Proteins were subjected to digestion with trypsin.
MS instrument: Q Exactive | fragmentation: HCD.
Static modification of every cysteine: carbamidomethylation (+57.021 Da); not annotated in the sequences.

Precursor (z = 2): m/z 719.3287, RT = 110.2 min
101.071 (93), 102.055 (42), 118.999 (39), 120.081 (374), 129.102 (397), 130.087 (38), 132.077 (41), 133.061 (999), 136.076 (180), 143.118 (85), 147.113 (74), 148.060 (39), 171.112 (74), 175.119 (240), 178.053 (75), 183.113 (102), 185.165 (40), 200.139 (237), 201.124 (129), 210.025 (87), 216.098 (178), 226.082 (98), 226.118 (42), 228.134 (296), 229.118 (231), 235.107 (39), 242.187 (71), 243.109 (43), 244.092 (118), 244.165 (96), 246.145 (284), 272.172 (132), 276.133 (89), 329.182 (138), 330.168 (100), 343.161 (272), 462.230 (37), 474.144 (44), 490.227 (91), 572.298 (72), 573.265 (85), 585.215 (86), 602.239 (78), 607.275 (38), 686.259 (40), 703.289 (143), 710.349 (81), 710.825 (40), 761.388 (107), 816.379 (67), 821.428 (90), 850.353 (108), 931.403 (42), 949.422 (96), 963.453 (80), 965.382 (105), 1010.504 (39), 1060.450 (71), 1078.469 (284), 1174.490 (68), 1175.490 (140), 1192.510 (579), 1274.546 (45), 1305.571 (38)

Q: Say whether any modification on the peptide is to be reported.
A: None to report.

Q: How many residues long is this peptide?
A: Number of residues: 13.

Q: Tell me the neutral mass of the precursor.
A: 1436.643 Da, which is the difference m/z − 1.00728 multiplied by 2.

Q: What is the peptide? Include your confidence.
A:
- GGLDFTKDDENIN (99%)

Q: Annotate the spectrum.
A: 133.061 y1; 246.145 y2; 228.134 b3; 343.161 b4; 490.227 b5; 949.422 b9; 1078.469 b10; 1192.510 b11; 229.118 y2-NH3; 573.265 b6-H2O; 816.379 b8-H2O; 931.403 b9-H2O; 1060.450 b10-H2O; 1174.490 b11-H2O; 1175.490 b11-NH3; 200.139 a3; 143.118 int GL-CO; 171.112 int GL; 216.098 int EN-CO; 226.082 int EN-H2O; 244.092 int EN; 474.144 int DDEN; 102.055 immonium E; 120.081 immonium F

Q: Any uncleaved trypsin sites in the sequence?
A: Missed cleavage count: 1; located after K7.

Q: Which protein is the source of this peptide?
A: Ribulose bisphosphate carboxylase large chain (cbbL, K9VPY5, Phormidium nigroviride), residues 196 to 208; it is shared, with other genes numbering 1.